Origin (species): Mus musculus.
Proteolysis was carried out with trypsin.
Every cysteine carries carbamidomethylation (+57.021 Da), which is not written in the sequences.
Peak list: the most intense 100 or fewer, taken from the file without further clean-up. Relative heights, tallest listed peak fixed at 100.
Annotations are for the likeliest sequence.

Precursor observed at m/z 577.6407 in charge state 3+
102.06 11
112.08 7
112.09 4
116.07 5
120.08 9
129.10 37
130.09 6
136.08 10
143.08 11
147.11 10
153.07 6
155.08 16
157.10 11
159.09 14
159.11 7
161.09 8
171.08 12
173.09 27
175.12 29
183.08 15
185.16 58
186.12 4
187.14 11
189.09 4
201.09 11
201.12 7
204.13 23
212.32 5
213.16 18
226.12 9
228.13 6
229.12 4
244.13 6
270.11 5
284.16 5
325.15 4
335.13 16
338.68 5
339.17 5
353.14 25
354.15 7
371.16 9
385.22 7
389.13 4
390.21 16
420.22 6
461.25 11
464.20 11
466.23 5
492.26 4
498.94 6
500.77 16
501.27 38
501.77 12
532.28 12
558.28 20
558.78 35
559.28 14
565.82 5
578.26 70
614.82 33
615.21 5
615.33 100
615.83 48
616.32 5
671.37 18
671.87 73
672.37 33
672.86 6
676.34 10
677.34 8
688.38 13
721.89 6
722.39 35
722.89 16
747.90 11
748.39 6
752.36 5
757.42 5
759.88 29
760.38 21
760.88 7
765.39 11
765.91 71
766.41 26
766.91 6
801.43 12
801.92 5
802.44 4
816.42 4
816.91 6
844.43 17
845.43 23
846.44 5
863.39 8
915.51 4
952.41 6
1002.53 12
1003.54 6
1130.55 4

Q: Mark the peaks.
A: 147.11 [y1], 204.13 [y2], 390.21 [y3], 461.25 [y4], 532.28 [y5], 688.38 [y6], 915.51 [y8], 1002.53 [y9], 565.82 [y10²⁺], 759.88 [y14²⁺], 213.16 [b2], 816.42 [b8], 129.10 [y1-H2O], 130.09 [y1-NH3], 186.12 [y2-H2O], 614.82 [y11-NH3²⁺], 185.16 [a2], 389.13 [int. SGED], 102.06 [immonium E], 159.09 [immonium W], 760.38 [y14²⁺ iso1], 760.88 [y14²⁺ iso2], 1003.54 [y9 iso1]

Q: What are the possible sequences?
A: {"VLSGEDKSNIK(fo)AAWGK": "fairly confident"}